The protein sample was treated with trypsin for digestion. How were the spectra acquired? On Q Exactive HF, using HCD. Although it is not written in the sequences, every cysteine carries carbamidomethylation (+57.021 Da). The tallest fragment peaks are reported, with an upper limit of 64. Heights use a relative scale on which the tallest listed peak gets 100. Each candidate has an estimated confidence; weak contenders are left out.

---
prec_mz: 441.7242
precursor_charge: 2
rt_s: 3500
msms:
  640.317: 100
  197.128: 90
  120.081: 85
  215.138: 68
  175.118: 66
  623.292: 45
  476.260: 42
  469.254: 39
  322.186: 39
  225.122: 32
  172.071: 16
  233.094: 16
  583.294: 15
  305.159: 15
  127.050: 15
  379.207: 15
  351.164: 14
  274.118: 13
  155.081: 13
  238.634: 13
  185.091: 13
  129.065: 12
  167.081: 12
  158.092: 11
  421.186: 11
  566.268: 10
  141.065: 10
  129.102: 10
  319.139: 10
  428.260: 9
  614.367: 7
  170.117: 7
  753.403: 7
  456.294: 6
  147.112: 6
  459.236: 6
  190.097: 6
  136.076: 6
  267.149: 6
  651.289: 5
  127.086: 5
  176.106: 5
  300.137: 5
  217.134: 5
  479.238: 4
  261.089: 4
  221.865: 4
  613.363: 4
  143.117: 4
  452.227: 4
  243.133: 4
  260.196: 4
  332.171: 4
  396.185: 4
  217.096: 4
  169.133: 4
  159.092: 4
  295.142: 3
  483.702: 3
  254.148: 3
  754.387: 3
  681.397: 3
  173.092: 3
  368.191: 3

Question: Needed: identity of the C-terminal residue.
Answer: R, that is, arginine.

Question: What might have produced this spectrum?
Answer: ELGNFFR
P(correct): 99%
Also possible: none

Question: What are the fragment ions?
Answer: {"y(1)": 175.118, "y(2)": 322.186, "y(3)": 469.254, "y(4)": 583.294, "y(5)": 640.317, "y(6)": 753.403, "b(2)": 243.133, "y(1)-NH3": 158.092, "y(2)-NH3": 305.159, "y(3)-NH3": 452.227, "y(4)-NH3": 566.268, "y(5)-NH3": 623.292, "b(2)-H2O": 225.122, "b(4)-H2O": 396.185, "a(2)": 215.138, "internal-GN": 172.071, "internal-FF-CO": 267.149, "internal-FF": 295.142, "internal-GNF": 319.139, "imm. F": 120.081}

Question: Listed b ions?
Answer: b2.

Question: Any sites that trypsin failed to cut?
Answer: No.

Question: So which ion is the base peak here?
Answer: The identity of the m/z 640.317 peak is y(5): the last 5 residues (GNFFR), charge 1+.